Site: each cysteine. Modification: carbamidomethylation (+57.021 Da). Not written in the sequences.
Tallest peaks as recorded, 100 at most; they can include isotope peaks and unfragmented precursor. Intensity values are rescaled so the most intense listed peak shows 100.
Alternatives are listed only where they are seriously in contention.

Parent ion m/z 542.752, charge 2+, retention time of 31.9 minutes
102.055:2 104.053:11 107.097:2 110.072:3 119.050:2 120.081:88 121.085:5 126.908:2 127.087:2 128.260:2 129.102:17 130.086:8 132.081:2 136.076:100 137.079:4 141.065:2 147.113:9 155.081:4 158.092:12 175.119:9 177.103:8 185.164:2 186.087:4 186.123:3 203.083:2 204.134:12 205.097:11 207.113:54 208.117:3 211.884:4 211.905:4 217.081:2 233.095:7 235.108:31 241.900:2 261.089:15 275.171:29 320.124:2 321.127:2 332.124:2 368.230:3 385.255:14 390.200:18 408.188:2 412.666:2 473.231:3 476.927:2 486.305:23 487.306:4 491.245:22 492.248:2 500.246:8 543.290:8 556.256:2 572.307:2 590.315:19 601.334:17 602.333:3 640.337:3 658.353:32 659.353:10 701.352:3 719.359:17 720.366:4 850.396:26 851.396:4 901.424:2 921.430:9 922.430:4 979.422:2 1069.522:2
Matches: {"YAMEVTN(deam)AGK": "high, 99%"}
PTMs: deamidation on N7; Matched intensity: 59%; Backbone bonds with an ion: 9 of 9; Protein match: Electron transfer protein (prdC, Q17ZZ2); Residues: 142-151; Measured neutral mass: 1083.489 Da; Order taken from the database: none
Peak annotations:
102.055 imm(E)
104.053 imm(M)
129.102 y(1)-H2O+
130.086 y(1)-NH3+
136.076 imm(Y)
137.079 imm(Y) 13C
147.113 y(1)+
186.123 y(2)-H2O+
203.083 internal-AM
204.134 y(2)+
207.113 a(2)+
208.117 a(2)+ 13C
217.081 internal-TN(deam)
233.095 internal-ME-CO
235.108 b(2)+
261.089 internal-ME
275.171 y(3)+
390.200 y(4)+
473.231 y(5)-H2O+
491.245 y(5)+
492.248 y(5)+ 13C
572.307 y(6)-H2O+
590.315 y(6)+
701.352 y(7)-H2O+
719.359 y(7)+
720.366 y(7)+ 13C
850.396 y(8)+
851.396 y(8)+ 13C
921.430 y(9)+
922.430 y(9)+ 13C

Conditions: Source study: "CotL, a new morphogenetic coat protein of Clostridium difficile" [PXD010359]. Species of origin: Clostridioides difficile 630. Experimental condition: strain: 630; material: spores; extract: total spore proteins, urea 8 M. Proteolysis was carried out with trypsin. Run on Q Exactive HF, fragmented with HCD.